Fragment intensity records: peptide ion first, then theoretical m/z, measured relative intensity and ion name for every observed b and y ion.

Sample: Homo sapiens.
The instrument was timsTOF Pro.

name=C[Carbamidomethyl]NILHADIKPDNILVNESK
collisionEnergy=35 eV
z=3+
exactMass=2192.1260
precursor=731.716
#m/z,Height,Ion
388.165,83,b(3)
564.798,90,y(10)^2
576.299,100,y(5)
638.308,47,b(5)
639.319,63,b(11)^2
689.383,75,y(6)
709.345,52,b(6)
802.467,51,y(7)
824.372,63,b(7)
846.949,54,y(15)^2
903.491,65,y(16)^2
916.510,75,y(8)
1031.537,56,y(9)
1065.551,59,b(9)
1128.589,25,y(10)

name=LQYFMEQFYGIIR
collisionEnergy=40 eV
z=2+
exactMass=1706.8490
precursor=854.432
#m/z,Height,Ion
242.150,100,b(2)
288.203,19,y(2)
401.287,32,y(3)
405.213,87,b(3)
458.309,52,y(4)
552.282,34,b(4)
621.372,59,y(5)
683.322,43,b(5)
768.440,73,y(6)
812.365,43,b(6)
896.499,70,y(7)
940.423,67,b(7)
1025.542,56,y(8)
1087.492,39,b(8)
1156.582,89,y(9)
1303.650,29,y(10)
1420.661,4,b(11)
1466.714,5,y(11)

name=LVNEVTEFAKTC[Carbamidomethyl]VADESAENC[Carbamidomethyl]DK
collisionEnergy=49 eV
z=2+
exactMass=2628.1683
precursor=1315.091
#m/z,Height,Ion
262.140,100,y(2)
456.245,34,b(4)
823.325,66,y(7)
952.368,16,y(8)
1003.509,38,b(9)
1131.604,27,b(10)
1232.652,20,b(11)
1237.500,38,y(11)

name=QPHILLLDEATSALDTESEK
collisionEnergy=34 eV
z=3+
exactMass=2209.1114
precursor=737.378
#m/z,Height,Ion
276.155,40,y(2)
465.774,60,b(8)^2
476.262,31,b(4)
492.230,21,y(4)
530.295,34,b(9)^2
565.814,100,b(10)^2
695.372,52,b(13)^2
702.430,36,b(6)
708.305,21,y(6)
815.514,31,b(7)
821.389,33,y(7)
892.426,52,y(8)
930.541,36,b(8)
979.458,24,y(9)
1080.505,23,y(10)
1130.620,13,b(10)

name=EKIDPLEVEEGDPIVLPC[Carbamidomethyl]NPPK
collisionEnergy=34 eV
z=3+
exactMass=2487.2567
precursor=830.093
#m/z,Height,Ion
455.261,94,y(4)
486.256,41,b(4)
567.821,43,y(10)^2
591.798,46,b(10)^2
677.822,100,b(12)^2
696.393,49,b(6)
712.345,51,y(6)
782.887,56,y(14)^2
782.891,45,b(14)^2
825.429,35,y(7)
825.435,24,b(7)
888.967,19,b(16)^2
896.943,51,y(16)^2
924.497,34,y(8)
924.504,25,b(8)
1134.634,30,y(10)
1354.637,78,b(12)

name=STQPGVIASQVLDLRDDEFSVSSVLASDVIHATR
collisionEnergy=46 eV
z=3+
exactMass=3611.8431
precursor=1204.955
#m/z,Height,Ion
471.220,44,b(5)
634.852,65,y(12)^2
696.415,67,y(6)
898.474,41,y(8)
969.511,51,y(9)
1036.518,59,b(19)^2
1159.093,91,y(21)^2
1181.652,33,b(12)
1322.677,100,b(25)^2